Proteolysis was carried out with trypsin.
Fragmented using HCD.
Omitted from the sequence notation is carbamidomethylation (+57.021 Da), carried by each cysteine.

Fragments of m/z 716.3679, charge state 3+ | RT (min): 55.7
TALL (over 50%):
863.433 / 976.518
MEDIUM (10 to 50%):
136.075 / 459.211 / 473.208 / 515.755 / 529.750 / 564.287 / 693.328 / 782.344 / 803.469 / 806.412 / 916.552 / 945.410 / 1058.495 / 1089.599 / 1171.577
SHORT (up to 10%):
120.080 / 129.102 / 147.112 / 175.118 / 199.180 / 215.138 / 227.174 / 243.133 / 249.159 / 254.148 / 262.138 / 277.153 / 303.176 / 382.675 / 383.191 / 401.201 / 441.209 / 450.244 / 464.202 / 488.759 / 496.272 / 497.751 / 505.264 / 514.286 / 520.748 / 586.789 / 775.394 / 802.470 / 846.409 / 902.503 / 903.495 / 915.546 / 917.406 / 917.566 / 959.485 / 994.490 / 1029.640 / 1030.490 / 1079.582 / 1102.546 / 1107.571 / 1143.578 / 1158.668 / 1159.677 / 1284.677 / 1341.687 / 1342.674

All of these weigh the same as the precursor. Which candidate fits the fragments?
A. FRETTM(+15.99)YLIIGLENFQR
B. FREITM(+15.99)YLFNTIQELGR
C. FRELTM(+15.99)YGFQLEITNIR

FRETTM(+15.99)YLIIGLENFQR, choice A. For the b and y ions, the match counts are 17 for A, 1 for B and 1 for C.

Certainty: very strong, 99%
Explained peaks: 175.118 -> y1, 303.176 -> y2, 450.244 -> y3, 564.287 -> y4, 693.328 -> y5, 806.412 -> y6, 863.433 -> y7, 976.518 -> y8, 488.759 -> y8 2+, 1089.599 -> y9, 782.344 -> b6, 945.410 -> b7, 473.208 -> b7 2+, 1058.495 -> b8, 529.750 -> b8 2+, 1171.577 -> b9, 1341.687 -> b11, 846.409 -> y7-NH3, 959.485 -> y8-NH3, 382.675 -> b6-H2O 2+, 464.202 -> b7-H2O 2+, 994.490 -> b8-CH4SO, 520.748 -> b8-H2O 2+, 1143.578 -> a9, 199.180 -> int LI-CO, 215.138 -> int LE-CO, 227.174 -> int LI, 243.133 -> int LE, 249.159 -> int YL-CO, 277.153 -> int YL, 120.080 -> immonium F, 136.075 -> immonium Y